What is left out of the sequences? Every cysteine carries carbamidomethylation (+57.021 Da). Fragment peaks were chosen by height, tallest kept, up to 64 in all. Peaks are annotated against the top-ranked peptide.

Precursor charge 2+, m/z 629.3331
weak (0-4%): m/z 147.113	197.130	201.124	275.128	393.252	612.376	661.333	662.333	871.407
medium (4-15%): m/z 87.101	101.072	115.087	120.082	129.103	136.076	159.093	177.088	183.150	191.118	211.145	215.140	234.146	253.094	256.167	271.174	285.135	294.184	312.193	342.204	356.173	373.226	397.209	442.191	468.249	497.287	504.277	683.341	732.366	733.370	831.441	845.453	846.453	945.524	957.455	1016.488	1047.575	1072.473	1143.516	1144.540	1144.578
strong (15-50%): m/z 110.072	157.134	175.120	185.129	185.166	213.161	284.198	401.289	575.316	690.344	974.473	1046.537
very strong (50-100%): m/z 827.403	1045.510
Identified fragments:
175.120 y1
504.277 y4
575.316 y5
690.344 y6
827.403 y7
974.473 y8
1045.510 y9
1144.578 y10
213.161 b2
284.198 b3
957.455 y8-NH3
185.166 a2
197.130 int TL-H2O
215.140 int TL
253.094 int HD
285.135 int FH
356.173 int AFH
110.072 imm(H)
120.082 imm(F)
Best match: LVAFHDATLDR
How sure: 0.99
Also possible: -
Molecular formula: C56H88N16O17
Bond coverage: 8 of 10
Residues the ladder does not order: T8-D10

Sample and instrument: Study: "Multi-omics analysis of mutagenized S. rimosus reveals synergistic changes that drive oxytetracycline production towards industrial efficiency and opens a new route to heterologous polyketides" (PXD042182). In terms of species, the sample is from Streptomyces rimosus subsp. rimosus. Multi-omics comparison of wild-type Streptomyces rimosus with a classical-mutagenesis oxytetracycline hyperproducer, and a derivative in which the oxytetracycline cluster was deleted, grown in mannitol minimal medium. Label-free proteomes were taken during the oxytetracycline production phase (24 h) in biological triplicates. The runs here are MaxQuant peak-list partitions that each contain spectra from all samples. The sample: material: cells. The protease here was trypsin. Measured on Q Exactive HF. The software merged each recognised isotope cluster into one peak at charge 1.